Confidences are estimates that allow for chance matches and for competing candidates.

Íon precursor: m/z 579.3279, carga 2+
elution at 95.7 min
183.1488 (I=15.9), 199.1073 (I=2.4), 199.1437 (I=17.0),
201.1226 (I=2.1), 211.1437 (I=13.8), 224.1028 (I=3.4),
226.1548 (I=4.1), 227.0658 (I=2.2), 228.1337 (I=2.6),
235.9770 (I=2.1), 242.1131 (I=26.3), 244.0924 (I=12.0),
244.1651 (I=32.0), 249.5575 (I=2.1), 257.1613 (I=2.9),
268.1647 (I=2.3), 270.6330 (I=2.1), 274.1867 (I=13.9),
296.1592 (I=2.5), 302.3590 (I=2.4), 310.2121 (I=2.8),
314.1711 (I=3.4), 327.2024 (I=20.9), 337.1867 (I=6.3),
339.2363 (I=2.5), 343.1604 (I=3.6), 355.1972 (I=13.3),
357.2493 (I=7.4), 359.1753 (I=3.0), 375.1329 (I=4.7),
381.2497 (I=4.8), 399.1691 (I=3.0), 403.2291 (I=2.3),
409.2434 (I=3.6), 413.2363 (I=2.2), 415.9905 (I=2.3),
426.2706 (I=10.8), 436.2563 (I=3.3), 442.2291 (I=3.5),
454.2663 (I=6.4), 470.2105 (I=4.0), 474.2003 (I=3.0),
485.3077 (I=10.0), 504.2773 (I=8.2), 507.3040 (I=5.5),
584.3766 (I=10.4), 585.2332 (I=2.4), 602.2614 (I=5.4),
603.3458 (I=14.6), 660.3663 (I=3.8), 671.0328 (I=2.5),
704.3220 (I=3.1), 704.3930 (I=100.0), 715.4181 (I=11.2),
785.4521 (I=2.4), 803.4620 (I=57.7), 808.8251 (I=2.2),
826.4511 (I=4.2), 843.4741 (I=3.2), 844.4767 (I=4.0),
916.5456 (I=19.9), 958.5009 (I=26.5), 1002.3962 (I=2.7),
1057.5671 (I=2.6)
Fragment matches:
m/z 183.1488: int. PL-CO
m/z 201.1226: int. VT
m/z 211.1437: int. PL
m/z 224.1028: b3-H2O
m/z 242.1131: b3
m/z 257.1613: y2-NH3
m/z 268.1647: int. GPL
m/z 274.1867: y2
m/z 310.2121: int. PLV
m/z 327.2024: a4
m/z 337.1867: b4-H2O
m/z 355.1972: b4
m/z 403.2291: y3
m/z 426.2706: a5
m/z 436.2563: b5-H2O
m/z 454.2663: b5
m/z 504.2773: y4
m/z 507.3040: y9++
m/z 603.3458: y5
m/z 704.3930: y6
m/z 785.4521: y7-H2O
m/z 803.4620: y7
m/z 916.5456: y8
Putative IDs:
1) SGPLVTVTEVR - high
Chemical formula: C50H88N14O17
Monoisotopic mass: 1156.6452 Da
Mass error: -3.4 ppm
Explained intensity: 61%
Cleavages seen: 8 of 10
Protein: Ribosome-binding factor A (rbfA, Q8KFT0)
Taxon: Chlorobaculum tepidum
Probably co-isolated: VVDQMVGALPK [z=2] - b2 199.1437, y2 244.1651, b3 314.1711, y3 357.2493, b4 442.2291, y5 485.3077, y6 584.3766, y7 715.4181, y8 843.4741, y9 958.5009, y10 1057.5671

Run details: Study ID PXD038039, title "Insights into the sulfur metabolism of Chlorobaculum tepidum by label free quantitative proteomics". Sample species: Chlorobaculum tepidum TLS. Sample details: material: whole cell lysate; time: 40 hours post incubation. Proteins were cut into peptides with trypsin. The method of fragmentation was HCD.